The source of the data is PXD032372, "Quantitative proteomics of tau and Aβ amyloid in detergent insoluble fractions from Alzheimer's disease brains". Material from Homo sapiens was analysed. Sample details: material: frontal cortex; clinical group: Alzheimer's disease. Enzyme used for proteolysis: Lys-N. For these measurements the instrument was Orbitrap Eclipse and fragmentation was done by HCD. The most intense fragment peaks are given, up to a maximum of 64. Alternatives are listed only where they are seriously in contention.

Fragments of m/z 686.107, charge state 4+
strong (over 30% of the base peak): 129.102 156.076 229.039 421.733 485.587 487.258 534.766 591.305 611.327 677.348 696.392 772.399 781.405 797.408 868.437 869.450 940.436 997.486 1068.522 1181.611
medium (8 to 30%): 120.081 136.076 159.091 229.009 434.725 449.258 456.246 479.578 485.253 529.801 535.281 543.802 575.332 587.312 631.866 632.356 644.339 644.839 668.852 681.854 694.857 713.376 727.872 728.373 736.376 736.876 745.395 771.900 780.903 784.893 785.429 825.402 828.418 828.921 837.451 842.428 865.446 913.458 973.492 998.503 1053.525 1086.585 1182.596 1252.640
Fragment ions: y1 = 156.076 | y5 = 611.327 | y6 = 797.408 | y7 = 868.437 | y7 2+ = 434.725 | y8 = 997.486 | y9 = 1068.522 | y9 2+ = 534.766 | y10 = 1181.611 | y10 2+ = 591.305 | y11 = 1252.640 | y12 2+ = 677.348 | y13 2+ = 727.872 | y13 3+ = 485.587 | y14 2+ = 784.893 | y15 2+ = 828.418 | b7 2+ = 421.733 | b8 = 973.492 | b8 2+ = 487.258 | b9 = 1086.585 | b9 2+ = 543.802 | b10 2+ = 587.312 | b11 2+ = 644.339 | b12 2+ = 694.857 | b13 2+ = 745.395 | b14 2+ = 780.903 | b15 2+ = 837.451 | b9-NH3 2+ = 535.281 | b13-H2O 2+ = 736.376 | b13-NH3 2+ = 736.876 | b14-H2O 2+ = 771.900 | b14-NH3 2+ = 772.399 | b15-NH3 2+ = 828.921 | precursor-NH3 4+ = 681.854 | imm W = 159.091 | b11 2+ M+1 = 644.839 | b14 2+ M+1 = 781.405
Top candidate: KVQRAVC[+57.0215]MLSNTTAIAEAWARLDH
Probability: 0.99
Competing matches: n/a
PTMs: carbamidomethylation on C7; Theoretical neutral mass: 2740.3901 Da; Intensity explained: 61%; Bond coverage: 14 of 23; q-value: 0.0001